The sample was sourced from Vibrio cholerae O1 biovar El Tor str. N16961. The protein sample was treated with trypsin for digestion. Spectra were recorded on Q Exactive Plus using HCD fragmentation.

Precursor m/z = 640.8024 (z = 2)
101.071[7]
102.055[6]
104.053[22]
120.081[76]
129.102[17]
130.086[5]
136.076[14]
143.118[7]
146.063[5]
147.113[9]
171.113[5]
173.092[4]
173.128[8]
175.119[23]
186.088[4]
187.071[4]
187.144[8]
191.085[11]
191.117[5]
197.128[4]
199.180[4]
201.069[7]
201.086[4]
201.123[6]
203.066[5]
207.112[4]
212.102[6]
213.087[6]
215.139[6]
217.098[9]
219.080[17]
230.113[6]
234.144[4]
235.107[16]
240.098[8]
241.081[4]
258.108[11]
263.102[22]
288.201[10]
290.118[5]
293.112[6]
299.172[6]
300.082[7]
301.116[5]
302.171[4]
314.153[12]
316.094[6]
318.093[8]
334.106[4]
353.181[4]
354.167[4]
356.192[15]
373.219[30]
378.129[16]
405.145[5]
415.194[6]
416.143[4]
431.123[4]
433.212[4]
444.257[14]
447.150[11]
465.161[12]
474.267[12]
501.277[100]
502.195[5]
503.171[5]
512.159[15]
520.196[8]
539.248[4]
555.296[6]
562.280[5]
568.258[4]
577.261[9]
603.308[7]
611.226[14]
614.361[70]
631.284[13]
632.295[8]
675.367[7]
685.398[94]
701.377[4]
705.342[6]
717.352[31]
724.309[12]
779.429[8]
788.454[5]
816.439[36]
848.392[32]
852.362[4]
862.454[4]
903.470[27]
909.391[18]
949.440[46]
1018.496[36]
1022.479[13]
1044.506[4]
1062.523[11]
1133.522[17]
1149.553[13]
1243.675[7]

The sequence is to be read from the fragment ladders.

Charge 2+ and m/z 640.8024 put the neutral mass of the precursor at 1279.590 Da.

Reading from the C-terminal end, the y series starts at water plus a proton (19.018):
y1 175.119: +156.101 = R
y3 373.219: +198.100 = a gap that fits P + T (order open)
y4 444.257: +71.038 = A
y5 501.277: +57.020 = G
y6 614.361: +113.084 = L/I
y7 685.398: +71.037 = A
y8 816.439: +131.041 = M
y9 903.470: +87.031 = S
y10 1018.496: +115.026 = D
y11 1133.522: +115.026 = D
Delta mass, final y ion to intact peptide (MH+): 147.08 = F

Stepping through the b ions from the N-terminus, beginning from a proton (1.007):
b2 263.102: +262.095 = a gap that fits D + F, or M + M (order open)
b3 378.129: +115.027 = D
b4 465.161: +87.032 = S

That gives FDDSMALGA(198.100 Da)R; these steps do not settle the rest. Mass does not tell L from I, so L stands for either.

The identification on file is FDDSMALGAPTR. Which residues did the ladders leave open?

198.100 = PT (calculated 198.100)
Whole peptide: calculated 1279.587 Da, measured 1279.590.

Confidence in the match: secure, 99%
Interpreted peaks:
175.119 y1+
373.219 y3+
444.257 y4+
501.277 y5+
614.361 y6+
685.398 y7+
816.439 y8+
903.470 y9+
1018.496 y10+
1133.522 y11+
263.102 b2+
378.129 b3+
465.161 b4+
356.192 y3-NH3+
299.172 y6-NH3++
447.150 b4-H2O+
235.107 a2+
143.118 int LG-CO
171.113 int LG
191.085 int SM-CO
201.069 int SM-H2O
203.066 int DS
219.080 int SM
290.118 int SMA
300.082 int DDS-H2O
316.094 int DSM-H2O
318.093 int DDS
334.106 int DSM
405.145 int DSMA
104.053 M immonium
120.081 F immonium